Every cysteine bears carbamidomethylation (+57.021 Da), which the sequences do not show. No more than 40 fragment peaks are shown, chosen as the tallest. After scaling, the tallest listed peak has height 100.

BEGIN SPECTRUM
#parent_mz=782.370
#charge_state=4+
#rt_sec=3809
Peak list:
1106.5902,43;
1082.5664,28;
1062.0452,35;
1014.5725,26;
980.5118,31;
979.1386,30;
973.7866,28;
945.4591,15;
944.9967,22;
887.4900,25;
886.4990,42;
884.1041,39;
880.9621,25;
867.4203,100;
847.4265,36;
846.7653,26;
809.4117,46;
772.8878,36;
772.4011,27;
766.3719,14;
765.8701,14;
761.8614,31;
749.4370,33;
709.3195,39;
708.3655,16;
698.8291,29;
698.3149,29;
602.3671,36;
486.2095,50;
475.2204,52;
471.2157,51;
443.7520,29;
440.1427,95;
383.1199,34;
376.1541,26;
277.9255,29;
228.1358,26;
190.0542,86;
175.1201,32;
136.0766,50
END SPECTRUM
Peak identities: 175.1201 y1 +R | 602.3671 y5 | 749.4370 y6 +F | 886.4990 y7 +H | 443.7520 y7^2 | 880.9621 y14^2 | 944.9967 y15^2 +Q | 980.5118 y16^2 +A | 1062.0452 y17^2 +Y | 708.3655 y17^3 | 846.7653 y21^3 | 136.0766 imm. Y
Possible identities:
1. [Carbamyl]-MNGDQNSDVYAQEKQDFVQHFSQIVR (fairly high)
PTMs: carbamylation on the N-terminus; Monoisotopic mass: 3125.4261 Da; Bonds covered: 9 of 25; Taxon: Homo sapiens; Observed mass: 3125.451 Da

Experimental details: Organism(s): Homo sapiens. Digest: trypsin. Fragmentation technique: HCD.